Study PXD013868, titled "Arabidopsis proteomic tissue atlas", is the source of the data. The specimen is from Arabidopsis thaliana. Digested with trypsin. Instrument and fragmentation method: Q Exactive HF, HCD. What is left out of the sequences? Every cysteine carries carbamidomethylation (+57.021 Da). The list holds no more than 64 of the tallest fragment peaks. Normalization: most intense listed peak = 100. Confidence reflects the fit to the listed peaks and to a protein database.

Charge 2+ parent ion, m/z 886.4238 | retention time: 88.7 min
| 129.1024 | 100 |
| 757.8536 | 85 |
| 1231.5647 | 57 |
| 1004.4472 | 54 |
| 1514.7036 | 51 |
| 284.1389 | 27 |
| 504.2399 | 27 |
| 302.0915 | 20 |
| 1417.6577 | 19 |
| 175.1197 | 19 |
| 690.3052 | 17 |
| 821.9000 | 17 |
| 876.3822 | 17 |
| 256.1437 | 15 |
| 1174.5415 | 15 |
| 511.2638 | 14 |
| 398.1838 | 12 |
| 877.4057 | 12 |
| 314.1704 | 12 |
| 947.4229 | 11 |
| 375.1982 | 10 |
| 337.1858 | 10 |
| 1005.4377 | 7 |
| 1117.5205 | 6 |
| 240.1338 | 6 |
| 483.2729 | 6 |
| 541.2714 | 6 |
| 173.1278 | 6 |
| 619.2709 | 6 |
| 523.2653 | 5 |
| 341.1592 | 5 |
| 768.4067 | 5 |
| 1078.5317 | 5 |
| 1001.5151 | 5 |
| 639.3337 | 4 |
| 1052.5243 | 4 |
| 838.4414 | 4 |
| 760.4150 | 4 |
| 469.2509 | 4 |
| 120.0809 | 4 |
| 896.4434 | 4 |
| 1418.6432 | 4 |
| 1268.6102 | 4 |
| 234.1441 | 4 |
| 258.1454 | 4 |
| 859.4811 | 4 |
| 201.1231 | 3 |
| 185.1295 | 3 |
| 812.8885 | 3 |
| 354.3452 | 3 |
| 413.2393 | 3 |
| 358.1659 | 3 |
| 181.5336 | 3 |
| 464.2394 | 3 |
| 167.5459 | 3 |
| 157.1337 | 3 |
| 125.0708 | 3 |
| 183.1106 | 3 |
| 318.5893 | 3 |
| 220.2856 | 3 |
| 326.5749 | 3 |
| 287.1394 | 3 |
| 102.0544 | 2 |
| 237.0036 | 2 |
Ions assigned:
* 175.1197 = y1 +R
* 375.1982 = y3 +AE
* 504.2399 = y4 +E
* 619.2709 = y5 +D
* 690.3052 = y6 +A
* 876.3822 = y7 +W
* 947.4229 = y8 +A
* 1004.4472 = y9 +G
* 1117.5205 = y10 +I
* 1174.5415 = y11 +G
* 1231.5647 = y12 +G
* 1417.6577 = y13 +W
* 1514.7036 = y14 +P
* 757.8536 = y14²⁺
* 821.9000 = y15²⁺ +K
* 258.1454 = b2 +[Acetyl]-SK
* 541.2714 = b4 +PW
* 768.4067 = b7 +GGI
* 1268.6102 = b12
* 287.1394 = y2-NH3
* 358.1659 = y3-NH3
* 812.8885 = y15-H2O²⁺
* 240.1338 = b2-H2O
* 337.1858 = b3-H2O
* 523.2653 = b4-H2O
* 102.0544 = a1
* 877.4057 = parent-H2O²⁺
* 256.1437 = int(PW-CO)
* 284.1389 = int(PW)
* 341.1592 = int(PWG)
* 398.1838 = int(PWGG)
* 511.2638 = int(PWGGI)
Leading candidate: [Acetyl]-SKPWGGIGAWADEAER, 0.99
PTMs: acetylation on the N-terminus
Calculated mass: 1770.8325 Da
Precursor error: +0.3 ppm
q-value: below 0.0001
Residues the ladder does not order: A14-E15